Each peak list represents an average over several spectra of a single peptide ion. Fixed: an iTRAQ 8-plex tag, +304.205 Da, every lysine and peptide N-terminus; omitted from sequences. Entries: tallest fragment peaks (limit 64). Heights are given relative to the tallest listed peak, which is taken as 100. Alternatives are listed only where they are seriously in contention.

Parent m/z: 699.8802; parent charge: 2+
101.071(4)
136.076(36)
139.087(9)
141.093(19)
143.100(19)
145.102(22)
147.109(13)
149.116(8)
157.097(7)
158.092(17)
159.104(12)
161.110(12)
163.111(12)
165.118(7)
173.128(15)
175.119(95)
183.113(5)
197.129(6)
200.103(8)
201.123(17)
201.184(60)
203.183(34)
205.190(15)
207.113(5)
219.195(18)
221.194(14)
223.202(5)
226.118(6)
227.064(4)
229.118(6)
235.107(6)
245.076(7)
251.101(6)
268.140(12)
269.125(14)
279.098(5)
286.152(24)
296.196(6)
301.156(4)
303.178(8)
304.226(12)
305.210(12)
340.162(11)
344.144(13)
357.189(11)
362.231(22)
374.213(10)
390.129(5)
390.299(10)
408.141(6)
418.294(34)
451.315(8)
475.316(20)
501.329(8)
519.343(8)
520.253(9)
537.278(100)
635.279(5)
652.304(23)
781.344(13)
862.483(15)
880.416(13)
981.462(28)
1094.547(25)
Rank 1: ITVEDYAQR (high)
Modified residues: only the fixed ones; Elemental formula: C54[13C]7H99N16[15N]O20; Matched intensity: 58%; Cleavages seen: 8 of 8; From protein: Lipoxygenase 2, chloroplastic (LOX2, P38418); Organism: Arabidopsis thaliana; Residues the ladder does not order: none
Matched peaks: 101.071 = immonium Q; 136.076 = immonium Y; 158.092 = y1-17; 173.128 = int TV-28; 175.119 = y1; 183.113 = int TV-18; 200.103 = int AQ; 201.123 = int TV; 207.113 = int YA-28; 227.064 = int ED-18; 229.118 = int VE; 235.107 = int YA; 245.076 = int ED; 251.101 = int DY-28; 279.098 = int DY; 286.152 = y2-17; 303.178 = y2; 305.210 = whole tag; 344.144 = int VED; 357.189 = y3-17; 374.213 = y3; 390.129 = int EDY-18; 390.299 = a1; 408.141 = int EDY; 418.294 = b1; 501.329 = b2-18; 519.343 = b2; 520.253 = y4-17; 537.278 = y4; 635.279 = y5-17; 652.304 = y5; 781.344 = y6; 862.483 = b5; 880.416 = y7; 981.462 = y8

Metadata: Derived from Arabidopsis thaliana. Fragmentation: HCD.